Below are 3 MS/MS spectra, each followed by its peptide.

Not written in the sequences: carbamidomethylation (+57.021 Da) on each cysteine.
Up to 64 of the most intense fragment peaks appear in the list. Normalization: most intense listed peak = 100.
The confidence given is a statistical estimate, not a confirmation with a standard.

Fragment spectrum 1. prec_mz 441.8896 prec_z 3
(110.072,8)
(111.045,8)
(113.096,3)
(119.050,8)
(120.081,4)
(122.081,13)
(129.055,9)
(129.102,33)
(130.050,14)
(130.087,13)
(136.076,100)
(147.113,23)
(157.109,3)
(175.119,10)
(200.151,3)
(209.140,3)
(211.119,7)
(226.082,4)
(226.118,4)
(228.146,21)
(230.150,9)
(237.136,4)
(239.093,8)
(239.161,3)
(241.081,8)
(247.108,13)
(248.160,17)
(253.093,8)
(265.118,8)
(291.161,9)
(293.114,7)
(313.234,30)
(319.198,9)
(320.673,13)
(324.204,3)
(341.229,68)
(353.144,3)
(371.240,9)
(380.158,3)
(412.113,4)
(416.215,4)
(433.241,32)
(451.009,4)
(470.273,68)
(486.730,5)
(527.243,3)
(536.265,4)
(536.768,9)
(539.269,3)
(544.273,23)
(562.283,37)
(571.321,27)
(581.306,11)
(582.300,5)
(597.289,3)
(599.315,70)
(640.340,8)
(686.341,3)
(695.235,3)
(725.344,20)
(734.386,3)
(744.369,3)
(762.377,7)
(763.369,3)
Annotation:
mz,ion
147.113,y1 +K
248.160,y2 +T
319.198,y3 +A
433.241,y4 +N
562.283,y5 +E
725.344,y6 +Y
228.146,b2 +RA
341.229,b3 +L
470.273,b4 +E
599.315,b5 +E
762.377,b6 +Y
129.102,y1-H2O
130.087,y1-NH3
230.150,y2-H2O
416.215,y4-NH3
544.273,y5-H2O
211.119,b2-NH3
324.204,b3-NH3
581.306,b5-H2O
744.369,b6-H2O
200.151,a2
313.234,a3
571.321,a5
734.386,a6
265.118,int(EY-CO)
293.114,int(EY)
136.076,imm(Y)
Interpretation: RALEEYENATK (0.99)
Intensity explained: 74%

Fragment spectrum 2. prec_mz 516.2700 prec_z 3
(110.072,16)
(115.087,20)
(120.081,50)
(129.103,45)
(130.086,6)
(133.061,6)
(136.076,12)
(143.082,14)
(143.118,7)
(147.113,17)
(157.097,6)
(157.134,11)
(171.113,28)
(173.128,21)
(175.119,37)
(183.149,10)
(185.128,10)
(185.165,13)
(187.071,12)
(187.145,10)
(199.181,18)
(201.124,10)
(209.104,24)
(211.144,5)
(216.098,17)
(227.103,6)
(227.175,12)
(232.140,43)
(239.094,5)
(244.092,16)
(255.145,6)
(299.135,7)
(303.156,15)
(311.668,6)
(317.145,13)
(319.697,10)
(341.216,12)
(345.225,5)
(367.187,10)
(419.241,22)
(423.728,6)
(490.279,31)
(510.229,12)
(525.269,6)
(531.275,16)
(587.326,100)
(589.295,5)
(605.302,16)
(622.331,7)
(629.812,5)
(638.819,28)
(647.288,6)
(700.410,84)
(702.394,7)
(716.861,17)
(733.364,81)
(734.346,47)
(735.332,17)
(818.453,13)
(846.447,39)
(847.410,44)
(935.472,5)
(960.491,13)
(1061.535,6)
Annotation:
mz,ion
175.119,y1 +R
232.140,y2 +G
510.229,y4 +YD
647.288,y5 +H
847.410,y7 +IS
960.491,y8 +I
1061.535,y9 +T
531.275,y9++
638.819,y11++ +TN
716.861,y13++ +GV
171.113,b2 +LG
629.812,y11-H2O++
143.118,a2
299.135,int(TNT-H2O)
317.145,int(TNT)
110.072,imm(H)
136.076,imm(Y)
Interpretation: LGVTNTIISHYDGR isolated at M+1 (0.90)
Intensity explained: 25%

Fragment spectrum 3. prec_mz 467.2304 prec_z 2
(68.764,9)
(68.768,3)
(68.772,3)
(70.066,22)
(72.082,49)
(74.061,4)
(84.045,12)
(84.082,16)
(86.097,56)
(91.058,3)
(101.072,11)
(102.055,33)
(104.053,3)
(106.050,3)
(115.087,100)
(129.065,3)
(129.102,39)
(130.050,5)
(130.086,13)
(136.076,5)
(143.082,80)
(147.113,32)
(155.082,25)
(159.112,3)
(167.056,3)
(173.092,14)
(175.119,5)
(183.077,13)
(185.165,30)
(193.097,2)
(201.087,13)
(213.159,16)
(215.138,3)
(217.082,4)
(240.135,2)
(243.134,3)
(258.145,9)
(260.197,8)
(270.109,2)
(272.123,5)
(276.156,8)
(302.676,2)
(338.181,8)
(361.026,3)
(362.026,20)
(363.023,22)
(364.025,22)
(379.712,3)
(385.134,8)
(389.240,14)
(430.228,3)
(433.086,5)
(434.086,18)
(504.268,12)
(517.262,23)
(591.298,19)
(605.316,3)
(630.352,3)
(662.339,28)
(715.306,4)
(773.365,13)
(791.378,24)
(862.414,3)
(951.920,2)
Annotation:
mz,ion
147.113,y1 +K
276.156,y2 +E
389.240,y3 +L
504.268,y4 +D
591.298,y5 +S
662.339,y6 +A
791.378,y7 +Q(+0.98)
862.414,y8 +A
143.082,b2 +AA
272.123,b3 +Q(+0.98)
129.102,y1-H2O
130.086,y1-NH3
258.145,y2-H2O
773.365,y7-H2O
115.087,a2
173.092,int(AQ(+0.98)-CO)
201.087,int(AQ(+0.98))
215.138,int(LE-CO)
243.134,int(LE)
84.045,imm(E-H2O)
84.082,imm(K-NH3)
86.097,imm(L/I)
102.055,imm(E)
Interpretation: AAQ(+0.98)ASDLEK (0.99)
Intensity explained: 59%

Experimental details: Organism(s): Homo sapiens. The proteins underwent trypsin digestion. The fragments were produced by HCD.